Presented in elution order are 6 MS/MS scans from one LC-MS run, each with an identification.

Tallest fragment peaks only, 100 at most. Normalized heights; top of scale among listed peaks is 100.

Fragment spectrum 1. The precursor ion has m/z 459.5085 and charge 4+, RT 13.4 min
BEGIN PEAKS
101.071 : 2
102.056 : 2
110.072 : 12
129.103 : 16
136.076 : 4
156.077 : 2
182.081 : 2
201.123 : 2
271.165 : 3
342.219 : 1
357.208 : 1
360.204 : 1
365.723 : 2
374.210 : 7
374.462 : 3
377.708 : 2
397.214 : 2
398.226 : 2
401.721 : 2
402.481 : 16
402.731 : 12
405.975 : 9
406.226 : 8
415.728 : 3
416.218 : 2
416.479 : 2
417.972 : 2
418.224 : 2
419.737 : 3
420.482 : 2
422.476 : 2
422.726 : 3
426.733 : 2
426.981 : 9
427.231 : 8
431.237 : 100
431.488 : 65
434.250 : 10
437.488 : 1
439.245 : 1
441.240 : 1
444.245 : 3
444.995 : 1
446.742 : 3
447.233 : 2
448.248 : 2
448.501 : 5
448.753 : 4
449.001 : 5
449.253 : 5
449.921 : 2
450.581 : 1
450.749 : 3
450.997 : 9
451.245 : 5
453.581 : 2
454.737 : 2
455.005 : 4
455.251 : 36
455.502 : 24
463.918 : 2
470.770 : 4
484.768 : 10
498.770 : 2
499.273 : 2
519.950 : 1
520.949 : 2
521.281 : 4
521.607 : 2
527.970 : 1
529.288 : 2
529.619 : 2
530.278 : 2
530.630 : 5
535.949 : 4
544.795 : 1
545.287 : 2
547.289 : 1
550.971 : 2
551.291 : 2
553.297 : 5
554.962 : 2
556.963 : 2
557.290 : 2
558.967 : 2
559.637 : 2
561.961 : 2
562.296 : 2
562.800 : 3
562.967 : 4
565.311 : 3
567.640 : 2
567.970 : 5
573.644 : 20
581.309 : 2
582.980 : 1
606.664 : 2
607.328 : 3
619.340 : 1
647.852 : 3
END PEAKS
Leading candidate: VERRGLQEHQRGRTL
Assignment confidence: 95%
PTMs: none
Precursor error: +0.8 ppm
Protein match: Mitochondrial inner membrane protein Mpv17 (MPV17, P39210)
Residues: 38-52
Ions assigned:
365.723 y6++
434.250 y7++
498.770 y8++
562.800 y9++
619.340 y10++
647.852 y11++
402.481 y13++++
271.165 b4++
484.768 b8++
553.297 b9++
463.918 b11+++
357.208 y6-NH3++
581.309 b5-NH3
201.123 a2
455.005 p-H2O++++
455.251 p-NH3++++
101.071 imm. Q
102.056 imm. E
110.072 imm. H
402.731 y13++++ 13C
455.502 p-NH3++++ 13C
499.273 y8++ 13C

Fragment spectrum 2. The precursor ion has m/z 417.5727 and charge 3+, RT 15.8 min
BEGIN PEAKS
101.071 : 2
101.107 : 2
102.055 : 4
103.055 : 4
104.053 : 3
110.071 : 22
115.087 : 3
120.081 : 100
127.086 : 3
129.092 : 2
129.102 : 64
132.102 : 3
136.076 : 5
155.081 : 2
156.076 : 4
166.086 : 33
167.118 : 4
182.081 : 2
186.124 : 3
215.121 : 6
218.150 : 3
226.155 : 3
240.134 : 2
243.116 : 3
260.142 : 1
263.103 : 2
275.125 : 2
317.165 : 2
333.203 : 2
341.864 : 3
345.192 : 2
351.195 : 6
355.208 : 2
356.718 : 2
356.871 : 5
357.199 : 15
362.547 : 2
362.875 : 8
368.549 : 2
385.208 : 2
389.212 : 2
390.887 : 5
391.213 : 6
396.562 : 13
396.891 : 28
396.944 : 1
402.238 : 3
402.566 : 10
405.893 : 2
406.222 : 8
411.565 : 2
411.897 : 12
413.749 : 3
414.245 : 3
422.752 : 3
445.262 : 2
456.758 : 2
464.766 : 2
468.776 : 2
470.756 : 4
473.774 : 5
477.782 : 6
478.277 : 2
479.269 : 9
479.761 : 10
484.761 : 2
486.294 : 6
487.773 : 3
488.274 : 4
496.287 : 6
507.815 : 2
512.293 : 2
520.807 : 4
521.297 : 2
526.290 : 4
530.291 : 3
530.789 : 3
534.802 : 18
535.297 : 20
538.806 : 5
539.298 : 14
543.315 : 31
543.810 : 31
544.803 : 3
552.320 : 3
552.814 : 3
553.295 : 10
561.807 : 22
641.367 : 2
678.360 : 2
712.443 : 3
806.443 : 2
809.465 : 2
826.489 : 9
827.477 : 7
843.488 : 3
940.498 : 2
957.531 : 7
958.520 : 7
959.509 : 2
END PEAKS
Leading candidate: KMGKKRIENF
Assignment confidence: 99%
PTMs: none
Precursor error: -0.2 ppm
Protein match: Dehydrogenase/reductase SDR family member 7 (DHRS7, Q9Y394)
Residues: 311-320
Ions assigned:
166.086 y1
678.360 y5
806.443 y6
496.287 y8++
561.807 y9++
260.142 b2
317.165 b3
445.262 b4
486.294 b8++
543.315 b9++
263.103 y2-NH3
487.773 y8-NH3++
553.295 y9-NH3++
243.116 b2-NH3
356.718 b6-NH3++
477.782 b8-NH3++
534.802 b9-NH3++
101.107 a1
411.565 p-H2O+++
411.897 p-NH3+++
102.055 imm. E
104.053 imm. M
120.081 imm. F

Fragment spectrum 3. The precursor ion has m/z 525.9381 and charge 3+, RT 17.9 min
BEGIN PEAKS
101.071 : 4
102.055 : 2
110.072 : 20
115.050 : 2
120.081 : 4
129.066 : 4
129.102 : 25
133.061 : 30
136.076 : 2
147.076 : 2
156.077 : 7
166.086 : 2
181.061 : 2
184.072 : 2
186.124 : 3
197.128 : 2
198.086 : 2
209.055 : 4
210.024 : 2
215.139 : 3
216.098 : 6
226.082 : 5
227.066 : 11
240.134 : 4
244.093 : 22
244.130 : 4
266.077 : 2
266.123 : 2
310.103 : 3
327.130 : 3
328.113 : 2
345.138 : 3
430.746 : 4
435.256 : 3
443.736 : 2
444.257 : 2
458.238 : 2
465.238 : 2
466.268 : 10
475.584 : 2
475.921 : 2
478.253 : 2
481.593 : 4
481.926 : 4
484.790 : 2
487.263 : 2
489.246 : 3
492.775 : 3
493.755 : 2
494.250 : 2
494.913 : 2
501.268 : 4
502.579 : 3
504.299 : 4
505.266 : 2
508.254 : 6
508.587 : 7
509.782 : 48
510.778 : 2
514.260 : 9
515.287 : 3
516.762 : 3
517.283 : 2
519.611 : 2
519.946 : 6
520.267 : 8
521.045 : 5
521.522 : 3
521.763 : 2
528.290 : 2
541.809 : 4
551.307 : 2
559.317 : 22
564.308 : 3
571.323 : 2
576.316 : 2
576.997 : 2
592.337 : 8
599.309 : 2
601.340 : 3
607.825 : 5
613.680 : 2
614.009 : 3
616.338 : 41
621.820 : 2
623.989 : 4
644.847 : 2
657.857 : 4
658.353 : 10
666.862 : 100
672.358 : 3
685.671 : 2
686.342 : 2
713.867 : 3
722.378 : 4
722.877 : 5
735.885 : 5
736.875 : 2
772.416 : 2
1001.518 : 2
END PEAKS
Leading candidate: DQTNVSAAAQRRKM
Assignment confidence: 99%
PTMs: none
Precursor error: -1.4 ppm
Protein match: Heterogeneous nuclear ribonucleoprotein U (HNRNPU, Q00839)
Residues: 580-593
Ions assigned:
430.746 y7++
466.268 y8++
509.782 y9++
559.317 y10++
616.338 y11++
666.862 y12++
244.093 b2
345.138 b3
501.268 y9-NH3++
607.825 y11-NH3++
657.857 y12-H2O++
658.353 y12-NH3++
722.378 y13-NH3++
226.082 b2-H2O
227.066 b2-NH3
327.130 b3-H2O
328.113 b3-NH3
216.098 a2
520.267 p-NH3+++
101.071 imm. Q
722.877 y13-NH3++ 13C

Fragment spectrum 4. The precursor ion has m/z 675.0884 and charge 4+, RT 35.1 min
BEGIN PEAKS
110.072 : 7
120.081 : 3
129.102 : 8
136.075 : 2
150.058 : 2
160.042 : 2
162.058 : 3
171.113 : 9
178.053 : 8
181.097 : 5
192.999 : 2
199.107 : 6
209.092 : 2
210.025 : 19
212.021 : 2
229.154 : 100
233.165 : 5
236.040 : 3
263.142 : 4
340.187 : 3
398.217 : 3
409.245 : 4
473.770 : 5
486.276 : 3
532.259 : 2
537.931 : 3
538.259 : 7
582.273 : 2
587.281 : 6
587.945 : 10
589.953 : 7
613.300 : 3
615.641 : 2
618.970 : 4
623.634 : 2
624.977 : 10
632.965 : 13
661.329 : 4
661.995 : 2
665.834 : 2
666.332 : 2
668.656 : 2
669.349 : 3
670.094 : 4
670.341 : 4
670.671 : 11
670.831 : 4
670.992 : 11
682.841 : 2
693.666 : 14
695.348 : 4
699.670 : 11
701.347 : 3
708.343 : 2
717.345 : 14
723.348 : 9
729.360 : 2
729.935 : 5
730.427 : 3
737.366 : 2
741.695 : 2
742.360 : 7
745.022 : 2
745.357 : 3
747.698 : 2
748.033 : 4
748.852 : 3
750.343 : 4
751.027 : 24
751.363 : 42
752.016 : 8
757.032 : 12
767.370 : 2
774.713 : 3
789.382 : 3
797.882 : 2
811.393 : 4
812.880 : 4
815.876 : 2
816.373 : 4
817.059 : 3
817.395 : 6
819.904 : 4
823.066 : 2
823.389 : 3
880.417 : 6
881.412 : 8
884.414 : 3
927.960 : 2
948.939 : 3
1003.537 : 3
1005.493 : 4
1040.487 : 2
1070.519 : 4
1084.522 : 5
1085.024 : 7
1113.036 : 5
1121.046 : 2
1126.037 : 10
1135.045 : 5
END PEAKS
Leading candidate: GAPQQREGRQQQHHEELSATPTPL with an M+2 precursor
Assignment confidence: 99%
PTMs: none
Protein match: Peroxisomal membrane protein PEX16 (PEX16, Q9Y5Y5)
Residues: 190-213
Ions assigned:
229.154 y2
666.332 y12++
767.370 b7
682.841 b12++
751.363 b13++
819.904 b14++
884.414 b15++
589.953 b15+++
948.939 b16++
632.965 b16+++
1005.493 b17++
699.670 b18+++
1084.522 b19++
723.348 b19+++
1135.045 b20++
757.032 b20+++
789.382 b21+++
823.066 b22+++
409.245 y4-H2O
927.960 y16-NH3++
742.360 b13-H2O++
811.393 b14-NH3++
1040.487 b18-NH3++
1126.037 b20-H2O++
171.113 internal TP-CO
181.097 internal TP-H2O
199.107 internal TP
110.072 imm. H
1085.024 b19++ 13C

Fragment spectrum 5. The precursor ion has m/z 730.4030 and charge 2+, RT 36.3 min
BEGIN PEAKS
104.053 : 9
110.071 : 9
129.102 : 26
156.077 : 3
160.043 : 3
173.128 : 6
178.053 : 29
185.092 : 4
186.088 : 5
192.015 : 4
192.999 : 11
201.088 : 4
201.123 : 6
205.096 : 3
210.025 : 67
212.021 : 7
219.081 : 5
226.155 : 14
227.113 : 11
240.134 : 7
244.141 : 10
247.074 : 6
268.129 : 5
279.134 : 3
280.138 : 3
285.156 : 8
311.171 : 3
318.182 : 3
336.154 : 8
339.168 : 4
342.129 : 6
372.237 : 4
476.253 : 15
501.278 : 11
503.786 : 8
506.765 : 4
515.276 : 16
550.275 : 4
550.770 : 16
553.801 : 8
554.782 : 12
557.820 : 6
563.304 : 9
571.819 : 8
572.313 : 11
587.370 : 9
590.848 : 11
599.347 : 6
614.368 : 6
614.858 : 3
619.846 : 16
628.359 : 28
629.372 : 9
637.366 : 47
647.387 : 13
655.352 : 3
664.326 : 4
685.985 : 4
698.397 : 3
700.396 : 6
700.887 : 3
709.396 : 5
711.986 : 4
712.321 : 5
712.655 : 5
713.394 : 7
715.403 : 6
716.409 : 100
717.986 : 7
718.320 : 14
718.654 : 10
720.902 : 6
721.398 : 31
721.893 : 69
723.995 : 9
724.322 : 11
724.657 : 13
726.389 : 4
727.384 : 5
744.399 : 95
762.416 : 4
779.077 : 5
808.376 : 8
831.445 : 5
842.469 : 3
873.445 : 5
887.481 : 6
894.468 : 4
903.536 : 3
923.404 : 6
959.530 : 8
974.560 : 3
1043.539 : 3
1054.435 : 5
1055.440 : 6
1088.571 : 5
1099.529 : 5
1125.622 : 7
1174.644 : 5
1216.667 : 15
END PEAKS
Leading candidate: SRKEKDERILW
Assignment confidence: 99%
PTMs: none
Precursor error: -2.0 ppm
Protein match: Translocon-associated protein subunit gamma (SSR3, Q9UNL2)
Residues: 113-123
Ions assigned:
205.096 y1
318.182 y2
587.370 y4
716.409 y5
831.445 y6
959.530 y7
1088.571 y8
1216.667 y9
244.141 b2
372.237 b3
501.278 b4
629.372 b5
744.399 b6
873.445 b7
515.276 b8++
571.819 b9++
628.359 b10++
698.397 y5-H2O
227.113 b2-NH3
726.389 b6-H2O
506.765 b8-NH3++
563.304 b9-NH3++
619.846 b10-NH3++
721.398 p-H2O++
721.893 p-NH3++

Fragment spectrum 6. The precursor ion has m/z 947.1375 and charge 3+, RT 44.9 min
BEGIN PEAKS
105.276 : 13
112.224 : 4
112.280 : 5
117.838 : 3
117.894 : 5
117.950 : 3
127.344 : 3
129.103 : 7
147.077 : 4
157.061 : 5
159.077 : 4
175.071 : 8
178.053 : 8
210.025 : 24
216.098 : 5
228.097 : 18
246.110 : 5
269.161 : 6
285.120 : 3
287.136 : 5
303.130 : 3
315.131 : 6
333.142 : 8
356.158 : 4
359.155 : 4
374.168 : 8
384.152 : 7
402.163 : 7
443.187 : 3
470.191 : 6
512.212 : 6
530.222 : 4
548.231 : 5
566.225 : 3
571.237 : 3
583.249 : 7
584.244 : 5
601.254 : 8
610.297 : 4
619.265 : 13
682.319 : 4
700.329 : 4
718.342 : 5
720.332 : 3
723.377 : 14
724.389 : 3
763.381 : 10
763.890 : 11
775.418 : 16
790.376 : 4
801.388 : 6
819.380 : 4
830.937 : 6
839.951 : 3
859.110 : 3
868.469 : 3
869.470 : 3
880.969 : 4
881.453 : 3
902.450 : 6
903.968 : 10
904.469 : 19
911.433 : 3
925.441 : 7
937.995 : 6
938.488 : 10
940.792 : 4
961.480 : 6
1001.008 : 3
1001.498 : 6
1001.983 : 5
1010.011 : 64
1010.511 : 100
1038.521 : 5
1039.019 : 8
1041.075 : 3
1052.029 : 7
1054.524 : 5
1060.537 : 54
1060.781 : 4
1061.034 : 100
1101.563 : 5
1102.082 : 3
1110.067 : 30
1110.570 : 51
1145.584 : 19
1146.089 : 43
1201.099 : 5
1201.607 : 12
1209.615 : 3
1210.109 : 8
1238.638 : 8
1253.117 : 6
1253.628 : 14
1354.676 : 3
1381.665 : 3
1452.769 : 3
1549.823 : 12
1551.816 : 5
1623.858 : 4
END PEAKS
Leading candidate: SSASSQAVTPDEQPTLGKKSDISRNAY with an M+2 precursor
Assignment confidence: 99%
PTMs: none
Protein match: Ermin (ERMN, Q8TAM6)
Residues: 229-255
Ions assigned:
610.297 y5
723.377 y6
925.441 y8
1238.638 y11
1452.769 y13
1549.823 y14
775.418 y14++
903.968 y16++
961.480 y17++
1010.011 y18++
1060.537 y19++
1110.067 y20++
1145.584 y21++
1209.615 y22++
1253.117 y23++
175.071 b2
246.110 b3
333.142 b4
548.231 b6
619.265 b7
718.342 b8
819.380 b9
830.937 y15-NH3++
1001.008 y18-H2O++
1001.498 y18-NH3++
1052.029 y19-NH3++
1101.563 y20-NH3++
1201.099 y22-NH3++
157.061 b2-H2O
228.097 b3-H2O
315.131 b4-H2O
402.163 b5-H2O
530.222 b6-H2O
601.254 b7-H2O
700.329 b8-H2O
147.077 a2
940.792 p-NH3+++
285.120 internal SSQ-H2O
287.136 internal SQA
303.130 internal SSQ
374.168 internal ASSQ
904.469 y16++ 13C
1010.511 y18++ 13C
1061.034 y19++ 13C
1110.570 y20++ 13C
1146.089 y21++ 13C
1201.607 y22-NH3++ 13C
1210.109 y22++ 13C
1253.628 y23++ 13C

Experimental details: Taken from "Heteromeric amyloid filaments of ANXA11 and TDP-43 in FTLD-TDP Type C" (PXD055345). The sample originates from Homo sapiens. Experimental condition: material: prefrontal cortex, sarkosyl-insoluble filament extract; clinical group: FTLD-TDP type C; extract: sarkosyl-insoluble, chymotrypsin digest; fraction: 2. The peptides result from digestion with chymotrypsin. Peptides were fragmented with HCD and the spectra were recorded on Q Exactive Plus.